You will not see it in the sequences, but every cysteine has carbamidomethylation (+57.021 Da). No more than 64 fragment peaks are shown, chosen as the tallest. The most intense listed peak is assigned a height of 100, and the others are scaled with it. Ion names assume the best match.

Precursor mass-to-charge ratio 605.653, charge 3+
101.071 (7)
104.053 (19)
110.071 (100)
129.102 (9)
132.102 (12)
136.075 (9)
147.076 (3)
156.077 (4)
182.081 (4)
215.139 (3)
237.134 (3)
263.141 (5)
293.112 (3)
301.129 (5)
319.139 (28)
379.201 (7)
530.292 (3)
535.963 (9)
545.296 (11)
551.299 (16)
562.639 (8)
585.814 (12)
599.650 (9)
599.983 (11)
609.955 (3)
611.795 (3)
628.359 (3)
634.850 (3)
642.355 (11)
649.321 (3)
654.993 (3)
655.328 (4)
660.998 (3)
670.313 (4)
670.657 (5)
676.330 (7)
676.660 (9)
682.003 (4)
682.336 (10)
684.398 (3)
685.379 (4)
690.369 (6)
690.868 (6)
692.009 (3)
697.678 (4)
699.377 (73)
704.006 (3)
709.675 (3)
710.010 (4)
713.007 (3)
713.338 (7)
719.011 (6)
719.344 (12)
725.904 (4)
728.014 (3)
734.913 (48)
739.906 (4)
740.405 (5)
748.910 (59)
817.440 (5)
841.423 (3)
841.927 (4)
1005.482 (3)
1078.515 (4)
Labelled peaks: 182.081 [y1 +Y] | 319.139 [y2 +H] | 562.639 [y14+++] | 379.201 [b6++] | 585.814 [b10++] | 642.355 [b11++ +I] | 699.377 [b12++ +N] | 748.910 [b13++ +V] | 817.440 [b14++ +H] | 301.129 [y2-H2O] | 690.369 [b12-H2O++] | 690.868 [b12-NH3++] | 739.906 [b13-H2O++] | 215.139 [a2] | 599.650 [precursor-H2O+++] | 599.983 [precursor-NH3+++] | 237.134 [int VH] | 101.071 [immonium Q] | 110.071 [immonium H] | 136.075 [immonium Y] | 740.405 [b13-H2O++ iso1]
Assignment: ELRSRDALTQINVHY (90%)
Cleavages seen: 7 of 14
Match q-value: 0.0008
From protein: Plasma membrane calcium-transporting ATPase 4 (ATP2B4, P23634)
Protein positions: 34-48
Taxon: Homo sapiens
Residues whose order the peaks leave open: L2-D6, A7-Q10

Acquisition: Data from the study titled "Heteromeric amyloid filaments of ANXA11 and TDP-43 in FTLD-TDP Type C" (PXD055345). Species of origin: Homo sapiens. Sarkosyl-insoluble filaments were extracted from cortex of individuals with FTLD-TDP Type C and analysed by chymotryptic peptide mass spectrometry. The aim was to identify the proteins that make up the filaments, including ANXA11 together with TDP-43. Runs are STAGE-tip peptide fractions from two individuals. The sample: material: prefrontal cortex, sarkosyl-insoluble filament extract; clinical group: FTLD-TDP type C; extract: sarkosyl-insoluble, chymotrypsin digest; fraction: 4. Cleaved with chymotrypsin. Instrument: Q Exactive Plus; fragmentation: HCD.